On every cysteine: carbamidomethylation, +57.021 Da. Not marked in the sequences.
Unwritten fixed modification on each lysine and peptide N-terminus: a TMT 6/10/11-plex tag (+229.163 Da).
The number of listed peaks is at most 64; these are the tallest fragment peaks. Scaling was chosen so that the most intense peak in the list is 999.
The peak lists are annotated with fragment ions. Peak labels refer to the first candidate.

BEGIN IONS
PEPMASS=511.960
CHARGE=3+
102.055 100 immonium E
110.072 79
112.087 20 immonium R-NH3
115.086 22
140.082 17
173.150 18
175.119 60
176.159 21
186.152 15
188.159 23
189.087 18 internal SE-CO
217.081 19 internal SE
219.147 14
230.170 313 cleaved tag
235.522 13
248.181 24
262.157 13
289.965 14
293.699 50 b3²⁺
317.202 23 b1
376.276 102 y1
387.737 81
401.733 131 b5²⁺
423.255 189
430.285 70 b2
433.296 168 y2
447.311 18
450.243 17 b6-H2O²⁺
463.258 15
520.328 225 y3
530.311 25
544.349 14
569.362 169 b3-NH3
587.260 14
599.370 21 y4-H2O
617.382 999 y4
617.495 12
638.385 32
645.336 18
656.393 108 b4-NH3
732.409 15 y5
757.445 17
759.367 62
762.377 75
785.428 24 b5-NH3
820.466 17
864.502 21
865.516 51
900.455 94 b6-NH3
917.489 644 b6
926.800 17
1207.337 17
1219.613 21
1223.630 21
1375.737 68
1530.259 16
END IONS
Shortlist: {"SLRSEDPSGK": "confident, 99%"}
Modifications: only the fixed ones
Molecular formula: C59[13C]8H114N16[15N]2O22
Share of listed intensity explained: 74%
Bonds covered: 8 of 9
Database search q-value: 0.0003

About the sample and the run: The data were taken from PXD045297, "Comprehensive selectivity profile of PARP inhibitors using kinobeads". The sample comes from Homo sapiens. Experimental condition: material: lysate mix of HEK293, K-562, HepG2 cells and placenta; method: kinobeads pull-down, TMT labelled. Digestion was done with trypsin.